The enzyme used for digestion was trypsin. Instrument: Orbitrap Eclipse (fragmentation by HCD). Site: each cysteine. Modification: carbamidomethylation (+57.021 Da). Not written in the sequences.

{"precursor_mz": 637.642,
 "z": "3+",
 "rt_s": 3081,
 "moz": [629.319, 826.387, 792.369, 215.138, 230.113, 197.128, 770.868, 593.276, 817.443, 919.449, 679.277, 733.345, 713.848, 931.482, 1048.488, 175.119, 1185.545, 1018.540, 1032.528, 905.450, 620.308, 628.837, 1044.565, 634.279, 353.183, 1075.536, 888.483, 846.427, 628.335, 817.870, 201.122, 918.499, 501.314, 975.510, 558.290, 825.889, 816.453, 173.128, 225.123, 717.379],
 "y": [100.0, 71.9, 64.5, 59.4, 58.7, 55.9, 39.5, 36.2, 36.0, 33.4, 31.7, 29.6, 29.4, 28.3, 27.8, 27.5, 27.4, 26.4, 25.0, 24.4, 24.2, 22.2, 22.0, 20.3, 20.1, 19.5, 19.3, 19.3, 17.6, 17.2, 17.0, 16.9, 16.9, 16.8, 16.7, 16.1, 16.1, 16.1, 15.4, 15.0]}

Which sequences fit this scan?
EIQNGAIHESDSENVLR (near certain, 99%)

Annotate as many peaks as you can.
175.119 is y(1); 215.138 is a(2); 225.123 is b(2)-H2O; 353.183 is b(3)-H2O; 501.314 is y(4); 593.276 is y(10)²⁺; 713.848 is y(13)²⁺; 770.868 is y(14)²⁺; 825.889 is y(15)-H2O²⁺; 826.387 is y(15)-NH3²⁺; 919.449 is y(8); 1048.488 is y(9); 1185.545 is y(10)
Probable co-eluting peptide: TVTQLVAEDGSR (2+, m/z 638.33): 201.122 is b(2); 634.279 is y(6); 733.345 is y(7); 846.427 is y(8); 1075.536 is y(10)